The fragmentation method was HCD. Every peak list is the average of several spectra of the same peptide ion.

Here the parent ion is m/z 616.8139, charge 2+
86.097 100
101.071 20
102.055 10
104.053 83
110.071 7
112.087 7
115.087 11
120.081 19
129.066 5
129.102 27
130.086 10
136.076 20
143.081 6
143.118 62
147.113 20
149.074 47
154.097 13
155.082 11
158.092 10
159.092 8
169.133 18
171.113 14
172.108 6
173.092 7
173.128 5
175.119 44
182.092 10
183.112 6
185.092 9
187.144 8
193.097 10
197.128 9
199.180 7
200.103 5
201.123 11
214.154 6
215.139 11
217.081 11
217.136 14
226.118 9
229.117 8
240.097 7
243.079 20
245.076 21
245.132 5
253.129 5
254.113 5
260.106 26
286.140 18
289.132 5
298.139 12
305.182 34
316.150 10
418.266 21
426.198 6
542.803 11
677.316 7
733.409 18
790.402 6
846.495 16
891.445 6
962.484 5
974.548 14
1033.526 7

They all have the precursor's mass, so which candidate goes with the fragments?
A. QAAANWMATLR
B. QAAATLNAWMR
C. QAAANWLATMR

B; QAAATLNAWMR.

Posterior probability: 99%
What each peak is:
175.119	y_1
677.316	y_5
790.402	y_6
891.445	y_7
962.484	y_8
1033.526	y_9
200.103	b_2
158.092	y_1-NH3
289.132	y_2-NH3
182.092	b_2-H2O
253.129	b_3-H2O
254.113	b_3-NH3
426.198	b_5-NH3
101.071	a_1
172.108	a_2
86.097	imm. L/I
104.053	imm. M
112.087	imm. R-NH3
159.092	imm. W